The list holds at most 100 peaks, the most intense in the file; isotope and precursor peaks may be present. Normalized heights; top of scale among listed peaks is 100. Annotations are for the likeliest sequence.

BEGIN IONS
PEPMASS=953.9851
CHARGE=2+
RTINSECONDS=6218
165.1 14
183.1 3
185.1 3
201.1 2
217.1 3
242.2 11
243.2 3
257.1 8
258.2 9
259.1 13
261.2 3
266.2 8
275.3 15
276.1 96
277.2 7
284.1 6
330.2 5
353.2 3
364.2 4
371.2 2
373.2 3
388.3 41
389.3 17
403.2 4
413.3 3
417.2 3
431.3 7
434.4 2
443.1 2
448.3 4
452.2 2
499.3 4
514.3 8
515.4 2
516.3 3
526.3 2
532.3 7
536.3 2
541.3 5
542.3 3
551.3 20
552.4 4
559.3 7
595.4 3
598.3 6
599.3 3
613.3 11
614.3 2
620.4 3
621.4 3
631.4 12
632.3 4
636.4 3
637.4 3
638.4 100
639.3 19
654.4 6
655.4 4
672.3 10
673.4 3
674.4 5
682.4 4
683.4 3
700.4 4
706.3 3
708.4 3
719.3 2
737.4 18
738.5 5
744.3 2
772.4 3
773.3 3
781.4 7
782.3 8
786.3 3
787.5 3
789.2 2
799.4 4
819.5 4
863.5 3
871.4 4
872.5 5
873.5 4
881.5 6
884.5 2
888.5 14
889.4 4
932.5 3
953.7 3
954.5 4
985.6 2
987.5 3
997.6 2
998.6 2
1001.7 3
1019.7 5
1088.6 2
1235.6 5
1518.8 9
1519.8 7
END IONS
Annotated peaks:
638.4 y5
276.1 b2
388.3 y3
551.3 y4
639.3 y5 iso1
737.4 y6
389.3 b3
275.3 y2
888.5 y7
259.1 b2-NH3
672.3 b6
258.2 y2-NH3 or b2-H2O
1518.8 y13
257.1 y2-H2O
1519.8 b13
654.4 b6-H2O
1235.6 y10
1019.7 b9
738.5 y6 iso1
819.5 b7
889.4 y7 iso1
552.4 y4 iso1
621.4 y5-NH3
673.4 b6 iso1
620.4 y5-H2O
987.5 y8
1088.6 y9
Interpretation: FQIPSVFTVC[+47.9847]VSYLQK - highly likely
Elemental formula: C88H135N19O26S | Theoretical neutral mass: 1905.9546 Da | Precursor error: +0.5 ppm | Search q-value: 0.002 | From protein: Kelch-like protein 41 (KLHL41, O60662) | Organism: Homo sapiens

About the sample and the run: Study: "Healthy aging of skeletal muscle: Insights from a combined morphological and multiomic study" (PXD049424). This one is from Homo sapiens. Sample details: material: skeletal muscle biopsy; clinical group: healthy (no neuromuscular disorder); extract: whole tissue protein lysate, tryptic digest. The protein sample was treated with trypsin for digestion. Instrument used: Orbitrap Fusion Lumos. Fragmentation used: HCD. MS2 resolution: low (0.5 m/z tolerance).